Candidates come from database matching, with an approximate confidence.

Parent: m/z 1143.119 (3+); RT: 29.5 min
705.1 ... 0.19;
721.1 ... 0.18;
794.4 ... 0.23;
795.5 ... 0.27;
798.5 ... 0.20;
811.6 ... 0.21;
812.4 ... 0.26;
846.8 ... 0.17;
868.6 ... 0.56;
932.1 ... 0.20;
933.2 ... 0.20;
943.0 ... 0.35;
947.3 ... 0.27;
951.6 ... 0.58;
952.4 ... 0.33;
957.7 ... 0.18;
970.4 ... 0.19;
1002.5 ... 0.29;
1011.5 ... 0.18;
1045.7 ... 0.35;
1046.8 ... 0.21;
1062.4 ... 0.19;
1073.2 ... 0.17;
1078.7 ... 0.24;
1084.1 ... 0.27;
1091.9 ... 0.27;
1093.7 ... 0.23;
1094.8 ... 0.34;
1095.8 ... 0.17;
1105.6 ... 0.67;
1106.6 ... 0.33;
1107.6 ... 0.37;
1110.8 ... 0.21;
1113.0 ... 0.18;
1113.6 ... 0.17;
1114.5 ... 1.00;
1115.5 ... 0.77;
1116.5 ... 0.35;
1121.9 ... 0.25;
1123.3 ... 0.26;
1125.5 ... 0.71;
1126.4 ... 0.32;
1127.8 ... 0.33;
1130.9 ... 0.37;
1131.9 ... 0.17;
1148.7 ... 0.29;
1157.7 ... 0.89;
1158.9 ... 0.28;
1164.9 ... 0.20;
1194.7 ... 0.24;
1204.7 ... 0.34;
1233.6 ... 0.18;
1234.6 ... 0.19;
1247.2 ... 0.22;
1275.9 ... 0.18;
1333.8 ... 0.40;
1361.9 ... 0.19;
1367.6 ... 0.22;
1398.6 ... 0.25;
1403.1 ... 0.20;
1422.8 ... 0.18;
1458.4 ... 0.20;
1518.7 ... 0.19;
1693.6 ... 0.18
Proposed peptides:
  VSC(cam)HTTC(cam)YRPTC(cam)VISSC(triox)PRPLC(cam)C(cam)ASSC(cam)C(cam) [35%]
Observed mass: 3426.335 Da
Explained peaks: y9 = 1114.5, b19++ = 1157.7, y9 iso1 = 1115.5, b14++ = 868.6, y11 = 1367.6, b24++ = 1458.4, y12 = 1518.7, b23++ = 1422.8, y14++ = 846.8

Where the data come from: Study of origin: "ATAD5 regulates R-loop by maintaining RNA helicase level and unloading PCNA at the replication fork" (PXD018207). The material is from Homo sapiens. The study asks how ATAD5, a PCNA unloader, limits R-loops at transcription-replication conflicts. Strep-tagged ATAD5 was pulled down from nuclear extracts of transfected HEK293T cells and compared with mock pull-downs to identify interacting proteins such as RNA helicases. Recorded for this sample: strain: HEK293T; material: nuclear extract; extract: Strep-Tactin pull-down. Digest: trypsin. Spectra were acquired by CID fragmentation; the instrument was Orbitrap Fusion Lumos. MS2 resolution: low (0.5 m/z tolerance).